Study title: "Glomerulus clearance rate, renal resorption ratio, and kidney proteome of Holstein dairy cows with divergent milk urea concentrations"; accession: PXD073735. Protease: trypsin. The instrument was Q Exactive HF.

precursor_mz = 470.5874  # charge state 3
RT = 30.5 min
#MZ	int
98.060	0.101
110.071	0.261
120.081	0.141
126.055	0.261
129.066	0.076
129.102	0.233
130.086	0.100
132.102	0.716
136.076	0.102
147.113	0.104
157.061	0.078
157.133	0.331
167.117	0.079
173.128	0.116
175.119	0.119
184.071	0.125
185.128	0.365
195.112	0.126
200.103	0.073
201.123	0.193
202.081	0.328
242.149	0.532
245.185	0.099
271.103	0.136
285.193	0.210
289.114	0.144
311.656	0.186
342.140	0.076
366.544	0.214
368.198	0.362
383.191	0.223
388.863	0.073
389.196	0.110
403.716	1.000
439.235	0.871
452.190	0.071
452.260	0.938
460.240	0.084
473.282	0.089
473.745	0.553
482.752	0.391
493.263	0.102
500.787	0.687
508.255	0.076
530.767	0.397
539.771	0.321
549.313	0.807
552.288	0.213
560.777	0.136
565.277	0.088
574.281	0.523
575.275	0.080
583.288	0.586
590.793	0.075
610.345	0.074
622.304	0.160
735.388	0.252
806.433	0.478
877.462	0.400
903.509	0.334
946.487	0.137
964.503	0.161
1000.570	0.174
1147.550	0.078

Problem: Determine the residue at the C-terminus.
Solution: L/I (leucine or isoleucine).

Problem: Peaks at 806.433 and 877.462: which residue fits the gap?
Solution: Spacing 71.029 -> alanine (A), residue mass 71.037.

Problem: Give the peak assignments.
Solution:
y1 +L	132.10
y2 +I	245.19
b4	493.26
b5 +E	622.30
b5(2+)	311.66
b6 +L	735.39
b6(2+)	368.20
b7 +A	806.43
b7(2+)	403.72
b8 +A	877.46
b8(2+)	439.24
b9 +S	964.50
b9(2+)	482.75
b10(2+) +N	539.77
b11(2+) +S	583.29
b9-H2O	946.49
b9-H2O(2+)	473.75
b10-H2O(2+)	530.77
b11-H2O	1147.55
b11-H2O(2+)	574.28
int SI-CO	173.13
int SN-H2O	184.07
int SI	201.12
int SN	202.08
int SNS-H2O	271.10
int SNS	289.11
imm(H)	110.07

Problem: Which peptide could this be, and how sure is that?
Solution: ARHQELAASNSIL
Posterior probability: 0.99
Next best: none
Probably co-isolated: LAGAPPPPVHAINR, 3+, precursor 470.61. Ions: y1 175.12, b2 185.13, b3 242.15, y4 473.28, y5 610.35, y8 903.51, y9 1000.57